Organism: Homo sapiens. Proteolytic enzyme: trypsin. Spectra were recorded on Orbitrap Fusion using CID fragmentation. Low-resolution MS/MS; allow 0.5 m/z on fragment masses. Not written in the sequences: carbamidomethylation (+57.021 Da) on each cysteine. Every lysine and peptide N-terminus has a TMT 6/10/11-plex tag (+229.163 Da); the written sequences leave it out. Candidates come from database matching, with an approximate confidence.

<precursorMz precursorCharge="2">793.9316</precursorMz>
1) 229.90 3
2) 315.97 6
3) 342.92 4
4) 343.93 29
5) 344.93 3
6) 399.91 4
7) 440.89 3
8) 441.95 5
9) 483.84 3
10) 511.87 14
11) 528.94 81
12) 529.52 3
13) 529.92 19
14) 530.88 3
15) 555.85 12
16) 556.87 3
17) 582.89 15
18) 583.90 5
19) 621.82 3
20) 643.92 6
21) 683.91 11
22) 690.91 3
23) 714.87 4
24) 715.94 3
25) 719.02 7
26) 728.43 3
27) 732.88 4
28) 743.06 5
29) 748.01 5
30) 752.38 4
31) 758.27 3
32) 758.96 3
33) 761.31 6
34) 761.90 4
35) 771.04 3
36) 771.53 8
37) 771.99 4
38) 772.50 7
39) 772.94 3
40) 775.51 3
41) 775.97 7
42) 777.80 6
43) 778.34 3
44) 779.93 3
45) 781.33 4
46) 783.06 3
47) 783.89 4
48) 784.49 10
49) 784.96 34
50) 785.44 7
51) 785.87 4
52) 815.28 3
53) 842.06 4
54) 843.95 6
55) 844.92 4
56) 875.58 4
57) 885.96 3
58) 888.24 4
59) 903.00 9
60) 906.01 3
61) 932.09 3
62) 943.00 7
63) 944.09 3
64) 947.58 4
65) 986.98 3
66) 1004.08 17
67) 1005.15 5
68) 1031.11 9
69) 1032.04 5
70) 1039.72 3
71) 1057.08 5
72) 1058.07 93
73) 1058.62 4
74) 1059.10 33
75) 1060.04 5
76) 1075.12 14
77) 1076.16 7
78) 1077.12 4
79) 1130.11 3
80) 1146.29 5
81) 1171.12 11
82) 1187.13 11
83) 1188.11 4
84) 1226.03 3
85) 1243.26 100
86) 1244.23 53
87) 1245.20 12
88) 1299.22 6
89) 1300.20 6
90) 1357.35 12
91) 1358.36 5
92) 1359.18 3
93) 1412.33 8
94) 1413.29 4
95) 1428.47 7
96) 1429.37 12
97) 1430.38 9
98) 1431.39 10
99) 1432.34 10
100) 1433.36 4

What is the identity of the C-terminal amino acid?
Arginine [R].

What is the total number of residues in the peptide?
A total of 12 residues.

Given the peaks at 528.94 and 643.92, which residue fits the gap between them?
Observed 114.98, residue mass 115.03, matched to aspartate (D).

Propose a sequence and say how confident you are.
  NPAATCVDLQLR: almost certain

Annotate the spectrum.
[(1243.26, "y_11"), (1058.07, "b_8"), (528.94, "y_4"), (1244.23, "y_11 iso1"), (343.93, "b_1"), (1004.08, "y_8"), (582.89, "b_4"), (1075.12, "y_9"), (511.87, "b_3"), (1171.12, "b_9"), (683.91, "b_5"), (784.49, "p-H2O++"), (903.00, "y_7"), (1412.33, "b_11"), (1076.16, "y_9 iso1"), (943.00, "b_7"), (643.92, "y_5"), (1299.22, "b_10"), (843.95, "b_6"), (1300.20, "b_10 iso1"), (743.06, "y_6"), (583.90, "b_4 iso1"), (1005.15, "y_8 iso1"), (1057.08, "y_9-H2O"), (1413.29, "b_11 iso1"), (844.92, "b_6 iso1"), (944.09, "b_7 iso1"), (483.84, "a_3"), (440.89, "b_2")]

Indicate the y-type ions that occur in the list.
y4, y5, y6, y7, y8, y9 and y11.

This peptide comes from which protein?
Isoform 2 of Carboxypeptidase Z (CPZ, Q66K79-2), residues 27 to 38.